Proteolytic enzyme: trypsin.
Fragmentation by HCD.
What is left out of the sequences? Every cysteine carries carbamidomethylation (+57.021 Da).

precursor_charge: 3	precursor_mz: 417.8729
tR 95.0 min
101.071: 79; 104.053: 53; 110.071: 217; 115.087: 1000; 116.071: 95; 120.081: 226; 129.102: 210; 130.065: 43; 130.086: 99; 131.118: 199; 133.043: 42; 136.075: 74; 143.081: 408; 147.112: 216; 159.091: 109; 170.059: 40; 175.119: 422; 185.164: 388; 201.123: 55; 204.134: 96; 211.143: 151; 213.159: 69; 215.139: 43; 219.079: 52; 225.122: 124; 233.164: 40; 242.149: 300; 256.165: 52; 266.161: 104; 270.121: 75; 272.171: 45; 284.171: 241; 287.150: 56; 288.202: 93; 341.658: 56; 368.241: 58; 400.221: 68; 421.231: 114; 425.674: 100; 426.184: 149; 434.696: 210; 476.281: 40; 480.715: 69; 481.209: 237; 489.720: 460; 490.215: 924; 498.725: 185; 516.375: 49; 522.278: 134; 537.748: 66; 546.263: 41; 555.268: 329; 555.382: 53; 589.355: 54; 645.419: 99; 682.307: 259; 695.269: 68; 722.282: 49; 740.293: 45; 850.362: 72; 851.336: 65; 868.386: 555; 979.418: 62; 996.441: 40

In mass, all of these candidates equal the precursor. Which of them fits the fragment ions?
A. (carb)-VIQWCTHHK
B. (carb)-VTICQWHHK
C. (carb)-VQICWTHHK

Chosen: A ((carb)-VIQWCTHHK).

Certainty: 99%
What each peak is:
| m/z | ion |
|---|---|
| 147.112 | y1 |
| 284.171 | y2 |
| 421.231 | y3 |
| 522.278 | y4 |
| 682.307 | y5 |
| 341.658 | y5^2+ |
| 868.386 | y6 |
| 434.696 | y6^2+ |
| 996.441 | y7 |
| 498.725 | y7^2+ |
| 555.268 | y8^2+ |
| 143.081 | b1 |
| 256.165 | b2 |
| 129.102 | y1-H2O |
| 130.086 | y1-NH3 |
| 266.161 | y2-H2O |
| 426.184 | y6-NH3^2+ |
| 979.418 | y7-NH3 |
| 489.720 | y7-H2O^2+ |
| 490.215 | y7-NH3^2+ |
| 546.263 | y8-H2O^2+ |
| 115.087 | a1 |
| 242.149 | int IQ |
| 101.071 | imm(Q) |
| 110.071 | imm(H) |
| 133.043 | imm(C(cam)) |
| 159.091 | imm(W) |